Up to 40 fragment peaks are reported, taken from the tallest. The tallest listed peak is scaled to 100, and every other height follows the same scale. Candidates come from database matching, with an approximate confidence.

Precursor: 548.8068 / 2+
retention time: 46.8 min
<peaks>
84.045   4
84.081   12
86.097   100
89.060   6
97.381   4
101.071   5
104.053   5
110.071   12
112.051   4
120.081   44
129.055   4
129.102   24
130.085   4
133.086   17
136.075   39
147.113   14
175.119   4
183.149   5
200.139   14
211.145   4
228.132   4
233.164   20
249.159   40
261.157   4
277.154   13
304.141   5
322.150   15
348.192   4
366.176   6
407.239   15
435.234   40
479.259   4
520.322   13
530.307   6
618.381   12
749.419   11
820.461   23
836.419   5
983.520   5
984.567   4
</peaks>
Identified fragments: 147.113 [y1] | 618.381 [y6] | 749.419 [y7] | 820.461 [y8] | 983.520 [y9] | 277.154 [b2] | 348.192 [b3] | 129.102 [y1-18] | 130.085 [y1-17] | 249.159 [a2] | 84.081 [imm(K-17)] | 86.097 [imm(L/I)] | 104.053 [imm(M)] | 136.075 [imm(Y)]
Leading candidate: LYAMGVLTTK 0.99
Modified residues: none; Elemental formula: C50H85N11O14S; Monoisotopic mass: 1095.5998 Da; Error: -0.7 ppm; Intensity explained: 54%; Cleavages seen: 5 of 9; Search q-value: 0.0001; From protein: U3 small nucleolar ribonucleoprotein protein IMP3 (IMP3, P32899); Residues: 82-91; Stretches of unproven order: G5-T9

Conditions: Organism of origin: Saccharomyces cerevisiae. Sample details: strain: BY4741; material: cells; genotype: ARD1-protein A tagged; treatment: bait Ard1p (NatA); extract: IgG affinity purification of translating ribosomes (sel-TRAP). Enzyme used for proteolysis: trypsin. For these measurements the instrument was Q Exactive and fragmentation was done by HCD.